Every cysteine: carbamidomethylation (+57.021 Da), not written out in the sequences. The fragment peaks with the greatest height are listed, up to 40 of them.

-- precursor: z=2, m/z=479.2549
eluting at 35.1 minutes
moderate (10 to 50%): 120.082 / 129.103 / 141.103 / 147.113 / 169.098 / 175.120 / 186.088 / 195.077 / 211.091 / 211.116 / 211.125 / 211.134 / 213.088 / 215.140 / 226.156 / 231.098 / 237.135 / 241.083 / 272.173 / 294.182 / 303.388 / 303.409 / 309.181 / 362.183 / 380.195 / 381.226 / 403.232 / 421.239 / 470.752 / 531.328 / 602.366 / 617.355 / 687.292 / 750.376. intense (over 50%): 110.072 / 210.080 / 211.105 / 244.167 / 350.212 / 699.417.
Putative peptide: EEPAKVER
How sure: very high, 99%
Other candidates: -
PTMs: none | Molecular formula: C40H68N12O15 | Calculated mass: 956.4927 Da | Mass error: +2.6 ppm | Intensity explained: 31% | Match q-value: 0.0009 | Protein's organism: Drosophila melanogaster | Neutral mass: 956.495 Da | Order not fixed by the main ion series: V6-E7
Interpreted peaks:
* 175.120 = y1
* 231.098 = a2
* 241.083 = b2-18
* 350.212 = y6(2+)
* 403.232 = y3
* 531.328 = y4
* 602.366 = y5
* 699.417 = y6

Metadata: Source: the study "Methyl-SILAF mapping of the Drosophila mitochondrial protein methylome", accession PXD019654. The biological material was derived from Drosophila melanogaster. Enzyme: trypsin. Precursors were fragmented using HCD.